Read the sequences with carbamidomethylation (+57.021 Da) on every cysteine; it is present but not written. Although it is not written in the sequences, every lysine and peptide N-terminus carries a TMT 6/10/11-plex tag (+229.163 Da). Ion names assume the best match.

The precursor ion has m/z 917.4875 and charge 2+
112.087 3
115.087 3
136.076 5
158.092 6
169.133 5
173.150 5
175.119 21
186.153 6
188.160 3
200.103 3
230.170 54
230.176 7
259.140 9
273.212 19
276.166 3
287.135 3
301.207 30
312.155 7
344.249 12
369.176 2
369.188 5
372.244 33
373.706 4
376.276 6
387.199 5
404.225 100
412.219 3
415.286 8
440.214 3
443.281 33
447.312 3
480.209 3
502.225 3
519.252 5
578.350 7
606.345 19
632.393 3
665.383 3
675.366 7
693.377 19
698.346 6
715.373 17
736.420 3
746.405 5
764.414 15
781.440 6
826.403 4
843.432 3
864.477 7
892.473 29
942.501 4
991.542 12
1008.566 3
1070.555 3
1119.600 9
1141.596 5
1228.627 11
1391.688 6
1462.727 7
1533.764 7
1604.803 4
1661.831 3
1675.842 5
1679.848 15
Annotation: 112.09 -> Imm-R-NH3; 136.08 -> Imm-Y; 158.09 -> y1-NH3; 175.12 -> y1; 200.10 -> internal-AQ; 230.17 -> whole tag; 259.14 -> y2-NH3; 273.21 -> a1; 276.17 -> y2; 287.14 -> internal-SAQ; 301.21 -> b1; 312.16 -> internal-PVD; 344.25 -> a2; 369.18 -> internal-PVDG; 372.24 -> b2; 387.20 -> y4-NH3; 404.23 -> y4; 415.29 -> a3; 440.21 -> internal-QPVD; 443.28 -> b3; 502.23 -> y5-NH3; 519.25 -> y5; 578.35 -> a4; 606.35 -> b4; 665.38 -> a5; 675.37 -> b5-H2O; 693.38 -> b5; 698.35 -> y7-NH3; 715.37 -> y7; 736.42 -> a6; 746.41 -> b6-H2O; 764.41 -> b6; 826.40 -> y8-NH3; 843.43 -> y8; 864.48 -> a7; 892.47 -> b7; 942.50 -> y9; 991.54 -> b8; 1070.56 -> y10; 1119.60 -> b9; 1141.60 -> y11; 1228.63 -> y12; 1391.69 -> y13; 1462.73 -> y14; 1533.76 -> y15
Peptide candidates:
  AAAYSAQVQPVDGATR | 99%
Modified residues: only the fixed ones | Molecular formula: C76[13C]4H129N22[15N]O26 | Error: +1.1 ppm | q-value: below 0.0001 | From protein: UPF0488 protein C8orf33 (C8orf33, Q9H7E9) | Position in protein: 183-198 | Species: Homo sapiens | Residues whose order the peaks leave open: P10-V11, G13-A14

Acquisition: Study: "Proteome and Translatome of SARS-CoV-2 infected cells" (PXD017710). The analysed material came from Homo sapiens. Recorded for this sample: run type: fraction series; material: cells; fraction: 2. Digestion enzyme: trypsin. Fragmentation was carried out by HCD, with Q Exactive HF as the instrument.